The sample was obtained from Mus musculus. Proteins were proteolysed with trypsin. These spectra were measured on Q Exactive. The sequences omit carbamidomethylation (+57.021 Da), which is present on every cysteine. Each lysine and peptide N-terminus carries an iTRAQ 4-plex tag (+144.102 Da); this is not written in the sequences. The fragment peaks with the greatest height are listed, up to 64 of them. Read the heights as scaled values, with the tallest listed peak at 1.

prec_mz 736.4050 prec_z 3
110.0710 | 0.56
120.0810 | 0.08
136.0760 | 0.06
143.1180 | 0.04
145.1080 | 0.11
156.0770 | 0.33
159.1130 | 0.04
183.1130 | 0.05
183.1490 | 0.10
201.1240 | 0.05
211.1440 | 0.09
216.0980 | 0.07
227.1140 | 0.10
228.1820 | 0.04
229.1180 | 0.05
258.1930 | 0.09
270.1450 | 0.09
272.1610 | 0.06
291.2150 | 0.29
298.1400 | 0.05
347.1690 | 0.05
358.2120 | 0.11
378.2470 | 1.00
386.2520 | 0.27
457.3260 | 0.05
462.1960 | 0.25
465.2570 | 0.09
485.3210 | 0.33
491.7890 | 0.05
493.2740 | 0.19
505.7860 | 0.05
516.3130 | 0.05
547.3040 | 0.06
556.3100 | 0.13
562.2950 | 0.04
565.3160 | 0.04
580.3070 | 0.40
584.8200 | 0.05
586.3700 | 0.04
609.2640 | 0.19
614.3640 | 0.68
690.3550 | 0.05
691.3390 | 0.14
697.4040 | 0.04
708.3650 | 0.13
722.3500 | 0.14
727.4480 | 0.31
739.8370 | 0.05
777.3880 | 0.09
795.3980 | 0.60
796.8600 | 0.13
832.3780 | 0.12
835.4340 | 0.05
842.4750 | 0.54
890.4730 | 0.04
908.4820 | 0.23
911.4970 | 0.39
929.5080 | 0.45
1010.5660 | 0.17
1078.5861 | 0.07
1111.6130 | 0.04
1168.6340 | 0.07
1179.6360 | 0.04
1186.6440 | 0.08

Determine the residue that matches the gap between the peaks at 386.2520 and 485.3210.
The observed gap, 99.0690, agrees with the residue mass of valine (V), 99.0684.

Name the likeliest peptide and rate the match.
LQVELDSVTGLLSQSDSK - 99%

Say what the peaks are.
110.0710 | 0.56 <none>
120.0810 | 0.08 <none>
136.0760 | 0.06 <none>
143.1180 | 0.04 <none>
145.1080 | 0.11 <tag ion>
156.0770 | 0.33 <none>
159.1130 | 0.04 <none>
183.1130 | 0.05 <int(VT-18)>
183.1490 | 0.10 <none>
201.1240 | 0.05 <int(VT)>
211.1440 | 0.09 <none>
216.0980 | 0.07 <int(SQ)>
227.1140 | 0.10 <none>
228.1820 | 0.04 <none>
229.1180 | 0.05 <int(VE)>
258.1930 | 0.09 <b1>
270.1450 | 0.09 <none>
272.1610 | 0.06 <int(TGL)>
291.2150 | 0.29 <y1>
298.1400 | 0.05 <none>
347.1690 | 0.05 <none>
358.2120 | 0.11 <none>
378.2470 | 1.00 <y2>
386.2520 | 0.27 <b2>
457.3260 | 0.05 <a3>
462.1960 | 0.25 <none>
465.2570 | 0.09 <none>
485.3210 | 0.33 <b3>
491.7890 | 0.05 <none>
493.2740 | 0.19 <y3>
505.7860 | 0.05 <none>
516.3130 | 0.05 <none>
547.3040 | 0.06 <none>
556.3100 | 0.13 <none>
562.2950 | 0.04 <y4-18>
565.3160 | 0.04 <none>
580.3070 | 0.40 <y4>
584.8200 | 0.05 <none>
586.3700 | 0.04 <a4>
609.2640 | 0.19 <none>
614.3640 | 0.68 <b4>
690.3550 | 0.05 <y5-18>
691.3390 | 0.14 <y5-17>
697.4040 | 0.04 <none>
708.3650 | 0.13 <y5>
722.3500 | 0.14 <none>
727.4480 | 0.31 <b5>
739.8370 | 0.05 <none>
777.3880 | 0.09 <y6-18>
795.3980 | 0.60 <y6>
796.8600 | 0.13 <none>
832.3780 | 0.12 <none>
835.4340 | 0.05 <none>
842.4750 | 0.54 <b6>
890.4730 | 0.04 <y7-18>
908.4820 | 0.23 <y7>
911.4970 | 0.39 <none>
929.5080 | 0.45 <b7>
1010.5660 | 0.17 <b8-18>
1078.5861 | 0.07 <y9>
1111.6130 | 0.04 <b9-18>
1168.6340 | 0.07 <b10-18>
1179.6360 | 0.04 <y10>
1186.6440 | 0.08 <b10>